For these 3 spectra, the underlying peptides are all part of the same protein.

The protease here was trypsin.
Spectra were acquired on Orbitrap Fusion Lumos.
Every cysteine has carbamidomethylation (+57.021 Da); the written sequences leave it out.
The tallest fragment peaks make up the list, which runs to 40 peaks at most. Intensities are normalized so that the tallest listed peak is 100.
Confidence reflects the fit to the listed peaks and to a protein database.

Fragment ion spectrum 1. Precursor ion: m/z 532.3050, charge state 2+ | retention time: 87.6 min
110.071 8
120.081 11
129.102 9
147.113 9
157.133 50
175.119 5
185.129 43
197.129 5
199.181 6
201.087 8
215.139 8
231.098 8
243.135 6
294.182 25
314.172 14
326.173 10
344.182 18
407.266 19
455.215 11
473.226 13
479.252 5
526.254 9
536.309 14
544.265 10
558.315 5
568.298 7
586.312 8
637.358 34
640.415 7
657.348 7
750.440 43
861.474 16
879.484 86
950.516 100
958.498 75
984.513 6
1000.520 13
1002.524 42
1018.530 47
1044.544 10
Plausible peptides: {"IAELTELFK": "secure"}
Matched peaks:
- 120.081: F immonium
- 129.102: y1-H2O
- 147.113: y1
- 157.133: a2
- 185.129: b2
- 197.129: int(LT-H2O)
- 201.087: int(AE)
- 215.139: int(LT)
- 231.098: int(TE)
- 243.135: int(EL)
- 294.182: y2
- 314.172: b3
- 326.173: int(ELT-H2O)
- 344.182: int(ELT)
- 407.266: y3
- 473.226: int(ELTE)
- 536.309: y4
- 637.358: y5
- 657.348: b6
- 750.440: y6
- 861.474: y7-H2O
- 879.484: y7
- 950.516: y8

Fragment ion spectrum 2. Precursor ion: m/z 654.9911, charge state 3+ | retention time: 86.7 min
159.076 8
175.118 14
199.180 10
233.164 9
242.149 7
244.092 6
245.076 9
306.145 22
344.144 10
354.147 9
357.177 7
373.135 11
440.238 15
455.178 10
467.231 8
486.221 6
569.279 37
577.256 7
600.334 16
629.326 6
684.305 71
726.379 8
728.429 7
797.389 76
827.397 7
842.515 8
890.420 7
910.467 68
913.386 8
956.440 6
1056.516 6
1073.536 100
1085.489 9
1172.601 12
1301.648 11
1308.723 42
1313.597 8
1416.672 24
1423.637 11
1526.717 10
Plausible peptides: {"TGFLQDEVYLIDEQHR": "secure"}
Matched peaks:
- 159.076: b2
- 175.118: y1
- 242.149: int(LQ)
- 244.092: int(QD)
- 245.076: int(DE)
- 306.145: b3
- 344.144: int(DEV)
- 357.177: int(LQD)
- 373.135: int(QDE)
- 440.238: y3
- 486.221: int(LQDE)
- 569.279: y4
- 684.305: y5
- 797.389: y6
- 890.420: b8
- 910.467: y7
- 1056.516: y8-NH3
- 1073.536: y8
- 1172.601: y9
- 1301.648: y10
- 1416.672: y11
- 1526.717: y12-H2O

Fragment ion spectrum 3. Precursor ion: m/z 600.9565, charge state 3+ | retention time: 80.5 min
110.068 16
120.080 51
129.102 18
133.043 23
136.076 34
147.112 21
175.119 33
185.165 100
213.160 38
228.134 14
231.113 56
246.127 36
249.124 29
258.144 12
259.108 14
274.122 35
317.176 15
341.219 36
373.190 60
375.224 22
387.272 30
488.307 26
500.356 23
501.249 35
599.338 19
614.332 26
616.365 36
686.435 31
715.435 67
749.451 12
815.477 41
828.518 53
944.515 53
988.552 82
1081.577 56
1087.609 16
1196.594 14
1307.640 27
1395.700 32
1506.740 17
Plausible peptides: {"EFEAQDHEEWLLVR": "secure"}
Matched peaks:
- 120.080: F immonium
- 175.119: y1
- 249.124: a2
- 259.108: b2-H2O
- 387.272: y3
- 500.356: y4
- 686.435: y5
- 815.477: y6
- 944.515: y7
- 1081.577: y8
- 1307.640: y10-NH3
- 1395.700: y11
- 1506.740: y12-H2O
Further peaks fit a co-eluting peptide: IVCLVQIVEK, charge 2, m/z 600.85; its peaks: y1 147.112, b2 213.160, b3 373.190, y3 375.224, y4 488.307, y5 616.365, y6 715.435, y7 828.518, y8 988.552

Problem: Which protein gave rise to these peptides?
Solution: DUF4200 domain-containing protein (g.31180, A0A1B6FM39, Cuerna arida).

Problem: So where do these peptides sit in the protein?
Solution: TGFLQDEVYLIDEQHR (76-91), IAELTELFK (97-105), EFEAQDHEEWLLVR (113-126).

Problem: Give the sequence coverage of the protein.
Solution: They cover 8% of the protein, 39 of its 484 residues.